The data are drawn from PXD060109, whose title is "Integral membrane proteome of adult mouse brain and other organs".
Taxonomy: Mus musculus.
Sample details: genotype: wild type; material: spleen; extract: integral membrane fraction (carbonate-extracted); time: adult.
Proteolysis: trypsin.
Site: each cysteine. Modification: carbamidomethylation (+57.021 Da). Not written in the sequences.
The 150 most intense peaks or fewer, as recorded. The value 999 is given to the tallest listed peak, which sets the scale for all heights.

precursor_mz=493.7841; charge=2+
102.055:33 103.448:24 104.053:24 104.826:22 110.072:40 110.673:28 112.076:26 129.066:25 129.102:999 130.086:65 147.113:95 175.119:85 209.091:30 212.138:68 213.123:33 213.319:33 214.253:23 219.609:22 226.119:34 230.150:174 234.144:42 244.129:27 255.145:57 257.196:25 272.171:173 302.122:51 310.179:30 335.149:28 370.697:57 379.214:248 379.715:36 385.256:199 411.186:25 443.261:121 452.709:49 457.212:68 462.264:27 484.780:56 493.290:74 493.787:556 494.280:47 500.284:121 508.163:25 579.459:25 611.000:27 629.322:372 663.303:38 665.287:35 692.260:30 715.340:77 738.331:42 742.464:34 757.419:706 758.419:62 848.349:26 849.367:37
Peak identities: 175.119 [y1], 272.171 [y2], 385.256 [y3], 500.284 [y4], 629.322 [y5], 757.419 [y6], 379.214 [y6^2+], 443.261 [y7^2+], 230.150 [b2], 255.145 [y2-NH3], 370.697 [y6-NH3^2+], 212.138 [b2-H2O], 213.123 [b2-NH3], 484.780 [parent-H2O^2+], 493.787 [parent^2+], 257.196 [int KK], 102.055 [imm E], 379.715 [y6^2+ iso1], 758.419 [y6 iso1]
Likeliest peptide: TKKEDIPR (prob. 0.99)
Mods: none
Formula: C42H75N13O14
Error: -2.0 ppm
Cleavages seen: 7 of 7
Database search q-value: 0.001
From protein: Translocating chain-associated membrane protein 1 (Tram1, Q91V04)
Protein positions: 188-195
Observed mass: 985.554 Da
Order not fixed by the main ion series: none